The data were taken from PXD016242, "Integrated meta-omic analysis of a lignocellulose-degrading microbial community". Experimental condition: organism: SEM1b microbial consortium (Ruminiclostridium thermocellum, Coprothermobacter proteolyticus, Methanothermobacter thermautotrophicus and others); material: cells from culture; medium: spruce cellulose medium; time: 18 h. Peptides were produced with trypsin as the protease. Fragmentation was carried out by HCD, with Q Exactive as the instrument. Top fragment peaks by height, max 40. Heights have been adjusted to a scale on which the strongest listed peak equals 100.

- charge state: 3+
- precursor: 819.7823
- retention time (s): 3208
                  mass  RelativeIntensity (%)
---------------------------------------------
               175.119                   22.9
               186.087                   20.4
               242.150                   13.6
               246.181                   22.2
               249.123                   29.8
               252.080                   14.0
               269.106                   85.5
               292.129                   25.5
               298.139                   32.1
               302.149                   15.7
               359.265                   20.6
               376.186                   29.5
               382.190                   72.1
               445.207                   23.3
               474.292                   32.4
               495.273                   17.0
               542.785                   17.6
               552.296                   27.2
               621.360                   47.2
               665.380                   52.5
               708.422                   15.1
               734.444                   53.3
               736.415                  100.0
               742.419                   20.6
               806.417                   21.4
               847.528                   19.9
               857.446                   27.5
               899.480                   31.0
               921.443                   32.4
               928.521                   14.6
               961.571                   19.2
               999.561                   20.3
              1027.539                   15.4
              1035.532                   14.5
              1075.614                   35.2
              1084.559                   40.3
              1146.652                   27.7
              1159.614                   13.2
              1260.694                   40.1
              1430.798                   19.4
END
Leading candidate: MHLLGLAYQGLNANNLLFDLVK
Estimated probability: 99%
Monoisotopic mass: 2456.3250 Da | Precursor error: +0.0 ppm | Bond coverage: 19 of 21 | Precursor neutral mass: 2456.325 Da | Order not fixed by the main ion series: M1-H2, V21-K22
Fragment annotation: 186.087 -> internal QG, 242.150 -> internal GLA, 246.181 -> y2, 269.106 -> b2, 292.129 -> internal YQ, 359.265 -> y3, 376.186 -> internal LFD, 382.190 -> b3, 474.292 -> y4, 495.273 -> b4, 542.785 -> b10^2+, 552.296 -> b5, 621.360 -> y5, 665.380 -> b6, 708.422 -> a7, 734.444 -> y6, 736.415 -> b7, 847.528 -> y7, 899.480 -> b8, 961.571 -> y8, 1027.539 -> b9, 1075.614 -> y9, 1084.559 -> b10, 1146.652 -> y10, 1260.694 -> y11, 1430.798 -> y13